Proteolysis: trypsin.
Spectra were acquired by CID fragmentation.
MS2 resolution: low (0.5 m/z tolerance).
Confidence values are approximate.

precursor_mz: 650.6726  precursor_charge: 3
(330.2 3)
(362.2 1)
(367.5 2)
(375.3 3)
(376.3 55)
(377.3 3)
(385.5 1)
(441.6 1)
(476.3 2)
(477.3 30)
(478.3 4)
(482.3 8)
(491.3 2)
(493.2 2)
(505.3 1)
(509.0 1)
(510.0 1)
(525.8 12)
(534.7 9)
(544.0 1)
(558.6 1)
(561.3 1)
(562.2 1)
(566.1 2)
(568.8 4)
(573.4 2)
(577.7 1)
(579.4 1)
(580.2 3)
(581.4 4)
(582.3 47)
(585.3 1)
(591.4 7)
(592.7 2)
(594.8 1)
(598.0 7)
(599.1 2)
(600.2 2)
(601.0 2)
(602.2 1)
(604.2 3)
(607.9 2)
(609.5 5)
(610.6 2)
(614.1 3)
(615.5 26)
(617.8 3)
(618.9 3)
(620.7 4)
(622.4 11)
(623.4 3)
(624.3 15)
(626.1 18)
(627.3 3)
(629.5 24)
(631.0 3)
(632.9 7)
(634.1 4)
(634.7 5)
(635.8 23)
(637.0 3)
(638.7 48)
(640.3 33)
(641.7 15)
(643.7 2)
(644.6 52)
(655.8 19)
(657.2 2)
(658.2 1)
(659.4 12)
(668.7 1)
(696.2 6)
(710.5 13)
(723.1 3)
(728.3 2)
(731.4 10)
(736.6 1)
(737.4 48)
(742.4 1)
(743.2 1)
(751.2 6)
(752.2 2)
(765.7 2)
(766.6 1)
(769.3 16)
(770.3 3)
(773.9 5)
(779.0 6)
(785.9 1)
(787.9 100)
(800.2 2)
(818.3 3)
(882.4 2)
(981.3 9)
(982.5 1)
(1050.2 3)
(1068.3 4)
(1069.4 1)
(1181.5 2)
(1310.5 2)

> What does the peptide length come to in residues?
Its length is 13 residues.

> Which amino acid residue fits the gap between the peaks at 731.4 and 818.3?
gap=86.9; residue=serine (S); residue mass=87.0

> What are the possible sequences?
[TMT6plex]-GC[Carbamidomethyl]NGLSYSLEYTK[TMT6plex], firm, 99%

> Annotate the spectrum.
376.3 is y(1); 377.3 is y(1) 13C; 477.3 is y(2); 478.3 is y(2) 13C; 525.8 is b(8)-H2O²⁺; 534.7 is b(8)²⁺; 582.3 is b(9)-H2O²⁺; 591.4 is b(9)²⁺; 622.4 is y(3)-H2O; 623.4 is y(3)-H2O 13C; 640.3 is y(3); 644.6 is precursor-H2O³⁺; 655.8 is b(10)²⁺; 731.4 is b(5); 737.4 is b(11)²⁺; 769.3 is y(4); 770.3 is y(4) 13C; 787.9 is b(12)²⁺; 818.3 is b(6); 981.3 is b(7); 982.5 is b(7) 13C; 1068.3 is b(8); 1069.4 is b(8) 13C; 1310.5 is b(10)

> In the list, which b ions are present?
b5, b6, b7, b8, b9, b10, b11 and b12.

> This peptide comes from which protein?
Iron-sulfur cluster assembly 1 homolog, mitochondrial (Isca1, Q9D924), residues 56 to 68; number of other genes with the same peptide: 1.

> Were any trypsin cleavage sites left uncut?
No.